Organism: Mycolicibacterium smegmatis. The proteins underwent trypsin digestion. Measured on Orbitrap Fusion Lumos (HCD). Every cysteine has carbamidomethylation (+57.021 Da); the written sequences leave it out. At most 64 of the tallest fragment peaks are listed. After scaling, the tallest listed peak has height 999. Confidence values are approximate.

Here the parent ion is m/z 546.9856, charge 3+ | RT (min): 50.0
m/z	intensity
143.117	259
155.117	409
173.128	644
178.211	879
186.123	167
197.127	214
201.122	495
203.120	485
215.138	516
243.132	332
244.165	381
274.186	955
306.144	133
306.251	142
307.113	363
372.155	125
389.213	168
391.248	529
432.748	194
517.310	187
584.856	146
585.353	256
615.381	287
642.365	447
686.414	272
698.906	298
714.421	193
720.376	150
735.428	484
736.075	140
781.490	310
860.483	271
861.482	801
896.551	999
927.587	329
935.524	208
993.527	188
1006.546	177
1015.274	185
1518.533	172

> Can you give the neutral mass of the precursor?
By the relation M = (m/z − 1.00728) × 3, M is 1637.935 Da.

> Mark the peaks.
274.186 → y2 +VR
389.213 → y3 +D
615.381 → y5 +LI
686.414 → y6 +A
896.551 → y8 +PL
584.856 → y11++ +SGK
642.365 → y12++ +D
698.906 → y13++ +L
243.132 → b2 +EL
781.490 → y7-H2O
391.248 → y7-H2O++
1006.546 → b10-H2O
215.138 → a2
186.123 → int(GK)

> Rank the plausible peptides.
ELLDSGKPLALIDVR
Probability correct: 0.99
Other contenders: none in contention